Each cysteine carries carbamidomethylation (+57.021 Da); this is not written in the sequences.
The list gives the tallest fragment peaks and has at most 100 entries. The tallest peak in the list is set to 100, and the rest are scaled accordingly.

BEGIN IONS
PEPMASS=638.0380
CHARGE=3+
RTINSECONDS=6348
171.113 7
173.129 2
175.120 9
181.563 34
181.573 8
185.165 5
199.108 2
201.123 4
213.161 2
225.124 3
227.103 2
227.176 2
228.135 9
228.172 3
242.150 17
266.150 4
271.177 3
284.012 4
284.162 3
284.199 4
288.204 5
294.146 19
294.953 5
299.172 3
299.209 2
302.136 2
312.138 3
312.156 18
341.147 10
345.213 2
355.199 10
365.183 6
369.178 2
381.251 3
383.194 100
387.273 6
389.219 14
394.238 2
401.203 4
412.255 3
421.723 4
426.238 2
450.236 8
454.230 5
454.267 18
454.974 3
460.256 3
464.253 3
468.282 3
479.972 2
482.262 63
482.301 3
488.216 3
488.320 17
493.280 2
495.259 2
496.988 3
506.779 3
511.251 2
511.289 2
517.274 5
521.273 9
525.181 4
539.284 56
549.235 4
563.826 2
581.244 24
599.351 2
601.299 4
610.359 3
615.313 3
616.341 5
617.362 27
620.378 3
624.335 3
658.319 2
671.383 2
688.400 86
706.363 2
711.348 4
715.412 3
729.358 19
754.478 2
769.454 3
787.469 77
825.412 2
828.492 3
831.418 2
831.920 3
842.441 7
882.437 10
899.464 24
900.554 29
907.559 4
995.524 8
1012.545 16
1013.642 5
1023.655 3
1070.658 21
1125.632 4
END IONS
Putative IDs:
  AK[Acetyl]FPENIGLLVAETVLR (likely, 70%)
  [Acetyl]-AKFPENIGLLVAETVLR (long shot, 30%)
Source protein: Pro-apoptotic serine protease NMA111 (NMA111, P53920)
Residues: 314-330
Ions assigned for the first candidate:
- y1, 175.120
- y2, 288.204
- y3, 387.273
- y4, 488.320
- y5, 617.362
- y6, 688.400
- y7, 787.469
- y7²⁺, 394.238
- y8, 900.554
- y9, 1013.642
- y10, 1070.658
- b2, 242.150
- b3, 389.219
- b5, 615.313
- b6, 729.358
- b6²⁺, 365.183
- b7, 842.441
- b7²⁺, 421.723
- b8, 899.464
- b8²⁺, 450.236
- b9, 1012.545
- b9²⁺, 506.779
- b10, 1125.632
- y2-NH3, 271.177
- y5-H2O, 599.351
- y7-H2O, 769.454
- b2-NH3, 225.124
- b6-H2O, 711.348
- b7-NH3, 825.412
- b8-NH3, 882.437
- b9-NH3, 995.524
- internal IG, 171.113
- internal TV-CO, 173.129
- internal LV-CO, 185.165
- internal PE-CO, 199.108
- internal TV, 201.123
- internal LV, 213.161
- internal PE, 227.103
- internal LL, 227.176
- internal NI, 228.135
- internal IGL, 284.199
- internal AET, 302.136
- internal PEN, 341.147
- internal VAET, 401.203
- internal PENI, 454.230
- internal FPEN, 488.216
- internal PENIG, 511.251
- internal PENIGL, 624.335

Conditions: The sample analysed here came from Saccharomyces cerevisiae. The study measures how much alanine is wrongly incorporated into yeast proteins when cells express one of 57 alanine tRNAs with altered anticodons. Each strain carries a single-copy plasmid with one tRNA variant under doxycycline induction, and the proteome is analysed by LC-MS/MS to detect substitutions of the codon-specified amino acid by alanine. Sample conditions: material: cells; medium: medium lacking leucine and uracil. Proteolysis: trypsin. The fragmentation method was HCD, and the measurements were made on Orbitrap Eclipse.